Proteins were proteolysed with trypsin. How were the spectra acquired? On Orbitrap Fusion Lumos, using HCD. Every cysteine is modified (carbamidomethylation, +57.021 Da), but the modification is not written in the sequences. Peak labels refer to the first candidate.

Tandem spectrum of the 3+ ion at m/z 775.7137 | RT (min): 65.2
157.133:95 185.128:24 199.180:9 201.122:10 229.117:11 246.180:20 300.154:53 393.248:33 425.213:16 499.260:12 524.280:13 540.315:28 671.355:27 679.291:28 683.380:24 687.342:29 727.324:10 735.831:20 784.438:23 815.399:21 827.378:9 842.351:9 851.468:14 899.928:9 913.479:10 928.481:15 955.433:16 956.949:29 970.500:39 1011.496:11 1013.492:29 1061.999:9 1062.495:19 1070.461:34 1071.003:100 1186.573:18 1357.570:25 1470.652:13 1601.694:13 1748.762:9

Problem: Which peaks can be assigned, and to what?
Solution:
y2 246.180
y3 393.248
y4 540.315
y5 671.355
y6 784.438
y7 913.479
y8 970.500
y10 1186.573
y15^2 899.928
y16^2 956.949
y17^2 1013.492
y18^2 1071.003
b2 185.128
b3 300.154
b6 683.380
b8 851.468
b9 1011.496
y18-H2O^2 1061.999
y18-NH3^2 1062.495
a2 157.133
int(ID-CO) 201.122
int(ID) 229.117
int(DLNR) 499.260

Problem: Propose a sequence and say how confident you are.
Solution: AIDLNRPACQDTGEIMFFVK
Confidence: firm, 99%

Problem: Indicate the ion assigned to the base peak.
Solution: For m/z 1071.003, the assignment is y18^2: the last 18 residues (DLNRPACQDTGEIMFFVK), charge 2+.

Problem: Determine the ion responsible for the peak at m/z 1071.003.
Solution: The signal at m/z 1071.003 corresponds to y18^2, namely the last 18 residues (DLNRPACQDTGEIMFFVK), charge 2+.

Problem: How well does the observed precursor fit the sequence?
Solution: The mass error is -4.3 ppm, as the calculated m/z is 775.7171.